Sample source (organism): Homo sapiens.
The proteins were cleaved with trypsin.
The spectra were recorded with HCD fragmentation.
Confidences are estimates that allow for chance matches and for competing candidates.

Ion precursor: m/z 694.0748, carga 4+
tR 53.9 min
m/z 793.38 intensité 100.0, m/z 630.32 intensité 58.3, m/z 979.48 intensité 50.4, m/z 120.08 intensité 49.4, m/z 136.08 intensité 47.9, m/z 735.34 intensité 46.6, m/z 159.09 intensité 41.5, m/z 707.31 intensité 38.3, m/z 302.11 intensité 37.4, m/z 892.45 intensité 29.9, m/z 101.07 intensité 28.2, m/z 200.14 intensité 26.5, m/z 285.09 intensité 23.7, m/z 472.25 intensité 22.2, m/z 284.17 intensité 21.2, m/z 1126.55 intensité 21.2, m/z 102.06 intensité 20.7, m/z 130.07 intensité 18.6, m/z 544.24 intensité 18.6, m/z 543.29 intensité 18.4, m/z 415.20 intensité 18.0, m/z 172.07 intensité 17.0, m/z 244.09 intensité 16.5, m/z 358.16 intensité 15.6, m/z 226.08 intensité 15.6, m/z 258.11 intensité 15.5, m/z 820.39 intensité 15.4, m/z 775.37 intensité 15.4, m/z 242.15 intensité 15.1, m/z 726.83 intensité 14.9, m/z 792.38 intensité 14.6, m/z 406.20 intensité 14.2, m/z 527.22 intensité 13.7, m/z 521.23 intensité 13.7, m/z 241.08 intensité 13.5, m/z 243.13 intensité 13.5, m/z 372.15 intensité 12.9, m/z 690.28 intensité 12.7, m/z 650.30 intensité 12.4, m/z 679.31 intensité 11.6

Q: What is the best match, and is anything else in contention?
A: WDLEYLQENIGNGDFSVYSASTHK (near certain, 99%)

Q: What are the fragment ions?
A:
| m/z | ion |
|---|---|
| 101.07 | Imm-Q |
| 102.06 | Imm-E |
| 120.08 | Imm-F |
| 136.08 | Imm-Y |
| 159.09 | Imm-W |
| 172.07 | int. GN |
| 226.08 | int. EN-H2O |
| 242.15 | int. LQ |
| 243.13 | int. LE |
| 244.09 | int. EN |
| 258.11 | int. QE |
| 284.17 | y2 |
| 302.11 | b2 |
| 358.16 | int. DLE |
| 372.15 | int. QEN |
| 406.20 | int. LEY |
| 415.20 | b3 |
| 472.25 | y4 |
| 521.23 | int. DLEY |
| 543.29 | y5 |
| 544.24 | b4 |
| 630.32 | y6 |
| 679.31 | a5 |
| 707.31 | b5 |
| 726.83 | y14-NH3^2 |
| 735.34 | y14^2 |
| 775.37 | y7-H2O |
| 793.38 | y7 |
| 820.39 | b6 |
| 892.45 | y8 |
| 979.48 | y9 |
| 1126.55 | y10 |

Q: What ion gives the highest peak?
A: What appears at m/z 793.38 is y7, namely the last 7 residues (YSASTHK), charge 1+.

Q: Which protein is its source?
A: Hypoxia-inducible factor 1-alpha inhibitor (HIF1AN, Q9NWT6), residues 76 to 99.

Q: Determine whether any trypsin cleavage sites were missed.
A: Zero missed sites.